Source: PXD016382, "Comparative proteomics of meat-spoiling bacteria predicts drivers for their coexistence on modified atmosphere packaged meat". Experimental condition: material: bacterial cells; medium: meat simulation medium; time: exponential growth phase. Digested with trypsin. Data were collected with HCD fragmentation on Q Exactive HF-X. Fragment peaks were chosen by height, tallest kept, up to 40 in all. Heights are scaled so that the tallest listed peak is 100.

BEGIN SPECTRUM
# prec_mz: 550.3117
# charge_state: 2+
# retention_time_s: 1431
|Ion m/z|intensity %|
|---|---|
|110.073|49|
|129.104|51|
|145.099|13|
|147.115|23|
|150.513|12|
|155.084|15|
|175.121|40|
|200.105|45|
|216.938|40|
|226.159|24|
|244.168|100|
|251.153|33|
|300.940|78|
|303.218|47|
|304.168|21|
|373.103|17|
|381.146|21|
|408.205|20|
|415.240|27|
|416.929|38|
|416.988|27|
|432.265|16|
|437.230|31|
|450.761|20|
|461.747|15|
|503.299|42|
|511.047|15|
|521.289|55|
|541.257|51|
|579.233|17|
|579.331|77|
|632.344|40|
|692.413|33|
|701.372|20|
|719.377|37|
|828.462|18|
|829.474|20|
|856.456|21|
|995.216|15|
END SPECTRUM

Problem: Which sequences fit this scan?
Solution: AQAHLPTHPK
Reliability: 99%

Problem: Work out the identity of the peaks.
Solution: y_2 244.168; y_5 579.331; b_5 521.289; y_1-H2O 129.104; imm H 110.073; b_2 200.105; b_7 719.377; internal HL 251.153; y_6 692.413; y_7 2+ 415.240; y_2-H2O 226.159; y_1 147.115; b_8 856.456; y_8 2+ 450.761; y_7 829.474; b_4 408.205; b_7-H2O 701.372; a_8 828.462

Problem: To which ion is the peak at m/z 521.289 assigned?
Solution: The ion at m/z 521.289 is b_5, corresponding to the first 5 residues (AQAHL), charge 1+.

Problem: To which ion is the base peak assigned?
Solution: At m/z 244.168: y_2, corresponding to the last 2 residues (PK), charge 1+.

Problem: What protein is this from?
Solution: LacI family DNA-binding transcriptional regulator (C122C_0556, A0A9Q3SY23, Leuconostoc gasicomitatum), residues 255 to 264.

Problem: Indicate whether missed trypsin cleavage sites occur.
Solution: Count: 0.